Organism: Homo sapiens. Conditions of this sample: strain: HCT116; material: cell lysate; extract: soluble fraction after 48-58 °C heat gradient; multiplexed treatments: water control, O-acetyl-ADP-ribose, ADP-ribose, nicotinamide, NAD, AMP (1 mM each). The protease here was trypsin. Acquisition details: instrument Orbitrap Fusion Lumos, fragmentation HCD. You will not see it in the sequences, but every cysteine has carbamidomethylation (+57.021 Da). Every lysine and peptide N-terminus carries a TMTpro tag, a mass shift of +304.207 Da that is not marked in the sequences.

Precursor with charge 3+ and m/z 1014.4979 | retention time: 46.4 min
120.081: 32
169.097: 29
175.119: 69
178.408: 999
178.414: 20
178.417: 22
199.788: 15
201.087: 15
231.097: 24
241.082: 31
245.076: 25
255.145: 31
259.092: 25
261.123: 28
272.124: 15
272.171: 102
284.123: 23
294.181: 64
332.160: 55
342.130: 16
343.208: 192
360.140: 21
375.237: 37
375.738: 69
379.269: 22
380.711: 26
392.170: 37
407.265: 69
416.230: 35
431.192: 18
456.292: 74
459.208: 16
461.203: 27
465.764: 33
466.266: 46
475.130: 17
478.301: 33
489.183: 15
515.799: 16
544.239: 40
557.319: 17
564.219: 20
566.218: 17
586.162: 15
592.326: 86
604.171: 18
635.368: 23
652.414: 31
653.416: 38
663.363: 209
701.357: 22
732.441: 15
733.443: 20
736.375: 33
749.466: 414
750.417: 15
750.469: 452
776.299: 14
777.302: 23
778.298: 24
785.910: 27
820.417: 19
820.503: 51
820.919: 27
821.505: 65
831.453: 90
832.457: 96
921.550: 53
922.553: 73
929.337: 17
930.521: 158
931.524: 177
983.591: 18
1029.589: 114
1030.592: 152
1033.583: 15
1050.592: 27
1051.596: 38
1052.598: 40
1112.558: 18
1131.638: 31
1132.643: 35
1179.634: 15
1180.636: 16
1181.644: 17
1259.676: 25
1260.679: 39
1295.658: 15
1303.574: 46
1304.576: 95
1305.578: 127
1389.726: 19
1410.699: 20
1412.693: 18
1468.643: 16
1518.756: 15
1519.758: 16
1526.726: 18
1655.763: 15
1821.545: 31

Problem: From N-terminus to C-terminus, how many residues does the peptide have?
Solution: 26 residues.

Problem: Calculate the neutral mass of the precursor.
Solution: The calculation (m/z − 1.00728) × 3 returns 3040.472 Da.

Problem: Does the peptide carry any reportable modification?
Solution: No.

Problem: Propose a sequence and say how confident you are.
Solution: GTEAPAVVTEEEDDDEETAPPVIAPR
Assignment confidence: very high

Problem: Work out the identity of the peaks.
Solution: 175.12: y1, 272.17: y2, 343.21: y3, 456.29: y4, 652.41: y6, 749.47: y7, 375.24: y7^2+, 820.50: y8, 921.55: y9, 1050.59: y10, 1179.63: y11, 592.33: b3, 663.36: b4, 831.45: b6, 930.52: b7, 1029.59: b8, 1259.68: b10, 255.15: y2-17, 732.44: y7-17, 635.37: a4, 294.18: int. PPV, 342.13: int. TEE-18, 360.14: int. TEE, 407.27: int. PPVI, 459.21: int. VTEE, 475.13: int. EDDD, 478.30: int. PPVIA, 489.18: int. TEEE, 832.46: b6 iso1, 931.52: b7 iso1, 1180.64: y11 iso1, 1181.64: y11 iso2, 1260.68: b10 iso1